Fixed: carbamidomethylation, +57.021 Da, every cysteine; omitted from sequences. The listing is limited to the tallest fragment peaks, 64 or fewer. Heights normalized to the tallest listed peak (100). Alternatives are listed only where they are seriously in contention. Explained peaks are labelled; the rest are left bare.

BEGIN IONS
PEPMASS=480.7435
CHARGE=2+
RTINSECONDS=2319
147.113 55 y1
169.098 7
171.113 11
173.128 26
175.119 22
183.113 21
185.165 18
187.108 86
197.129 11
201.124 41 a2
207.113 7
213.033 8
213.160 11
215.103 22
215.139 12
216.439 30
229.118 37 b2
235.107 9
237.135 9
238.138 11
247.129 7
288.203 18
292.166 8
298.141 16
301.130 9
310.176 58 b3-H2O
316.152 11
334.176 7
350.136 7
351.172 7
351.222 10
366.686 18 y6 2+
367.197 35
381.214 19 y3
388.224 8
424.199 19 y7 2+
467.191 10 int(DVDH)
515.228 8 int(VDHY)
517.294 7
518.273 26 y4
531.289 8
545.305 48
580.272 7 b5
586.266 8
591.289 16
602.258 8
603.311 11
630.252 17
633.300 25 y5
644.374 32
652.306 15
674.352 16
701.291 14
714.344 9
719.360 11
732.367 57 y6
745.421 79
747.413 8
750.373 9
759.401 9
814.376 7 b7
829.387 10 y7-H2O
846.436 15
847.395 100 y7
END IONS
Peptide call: IDVDHYAK 0.98
Modified residues: none
Molecular formula: C43H65N11O14
Calculated monoisotopic mass: 959.4712 Da
Explained intensity: 38%
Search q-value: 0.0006
Protein match: Spectrin alpha chain, non-erythrocytic 1 (SPTAN1, A0A3Q1N827)
Protein's organism: Bos taurus
Observed mass: 959.472 Da
Peptide ends: one end was not made by the enzyme
Stretches of unproven order: Y6-A7

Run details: The material is from Bos taurus. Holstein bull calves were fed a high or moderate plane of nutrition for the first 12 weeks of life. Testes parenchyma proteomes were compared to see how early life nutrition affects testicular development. Proteolysis: trypsin. Acquisition details: instrument Q Exactive, fragmentation HCD.